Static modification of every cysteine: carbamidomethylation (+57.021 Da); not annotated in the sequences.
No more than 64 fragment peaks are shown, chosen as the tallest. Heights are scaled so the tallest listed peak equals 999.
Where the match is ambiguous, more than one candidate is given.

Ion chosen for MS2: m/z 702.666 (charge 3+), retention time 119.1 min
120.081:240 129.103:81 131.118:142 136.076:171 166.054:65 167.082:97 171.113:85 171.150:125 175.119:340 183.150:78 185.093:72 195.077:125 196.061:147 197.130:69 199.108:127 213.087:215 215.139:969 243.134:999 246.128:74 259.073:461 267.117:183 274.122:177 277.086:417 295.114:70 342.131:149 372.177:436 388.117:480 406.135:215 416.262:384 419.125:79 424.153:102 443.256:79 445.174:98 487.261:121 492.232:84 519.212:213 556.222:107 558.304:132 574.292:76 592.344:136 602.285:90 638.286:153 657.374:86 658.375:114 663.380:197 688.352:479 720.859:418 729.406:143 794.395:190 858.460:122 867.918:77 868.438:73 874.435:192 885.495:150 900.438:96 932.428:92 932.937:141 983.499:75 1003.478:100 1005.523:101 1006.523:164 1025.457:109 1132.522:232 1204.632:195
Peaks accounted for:
Imm-F: 120.081
y1: 175.119
a2: 215.139
b2: 243.134
internal PDE: 342.131
b3: 372.177
y4: 416.262
internal EM(ox)F: 424.153
y8(2+): 443.256
b4: 519.212
internal PDEVD: 556.222
b5-CH4SO: 602.285
y13(2+): 720.859
y14(2+): 794.395
y15(2+): 867.918
y8: 885.495
y16-CH4SO(2+): 900.438
y16(2+): 932.428
y16(2+) M+1: 932.937
y9-NH3: 983.499
Ranking:
  LEEM(ox)FPDEVDTPRDVAAR, strong
Mods: oxidation on M4 | Matched intensity: 44% | From protein: Pre-rRNA-processing protein TSR1 homolog (TSR1, Q2NL82) | Organism: Homo sapiens

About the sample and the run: The sample was obtained from Homo sapiens. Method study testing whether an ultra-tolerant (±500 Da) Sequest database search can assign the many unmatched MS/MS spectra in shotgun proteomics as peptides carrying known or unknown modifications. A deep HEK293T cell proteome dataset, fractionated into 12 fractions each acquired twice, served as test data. Conditions of this sample: strain: HEK293T; material: cells; method: Q Exactive, data-dependent MS/MS. Protease for the digest: trypsin. The peptide ions were fragmented by HCD.